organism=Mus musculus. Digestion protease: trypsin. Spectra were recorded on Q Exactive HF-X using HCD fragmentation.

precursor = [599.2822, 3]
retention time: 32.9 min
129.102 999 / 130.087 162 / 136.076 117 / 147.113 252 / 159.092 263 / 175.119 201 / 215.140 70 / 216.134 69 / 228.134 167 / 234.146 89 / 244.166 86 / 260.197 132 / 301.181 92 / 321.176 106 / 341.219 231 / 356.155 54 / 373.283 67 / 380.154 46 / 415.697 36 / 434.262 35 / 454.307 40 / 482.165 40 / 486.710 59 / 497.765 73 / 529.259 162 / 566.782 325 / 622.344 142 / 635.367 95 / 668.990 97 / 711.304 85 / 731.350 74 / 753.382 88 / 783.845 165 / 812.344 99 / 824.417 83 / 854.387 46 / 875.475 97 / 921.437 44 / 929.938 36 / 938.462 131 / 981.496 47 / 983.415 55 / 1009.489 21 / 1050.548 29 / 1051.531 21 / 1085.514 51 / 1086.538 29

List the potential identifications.
TKDNDHFNAMTSLSSK
Confidence: 99%
Next best: none found

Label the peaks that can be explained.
{"y1-H2O": 129.102, "y1-NH3": 130.087, "y1": 147.113, "y2-H2O": 216.134, "y2": 234.146, "y3": 321.176, "b6(2+)": 356.155, "y4": 434.262, "int. DNDH": 482.165, "b8(2+)": 486.710, "y6": 622.344, "b6": 711.304, "y7": 753.382, "y14(2+)": 783.845, "y8": 824.417, "y9-NH3": 921.437, "y9": 938.462}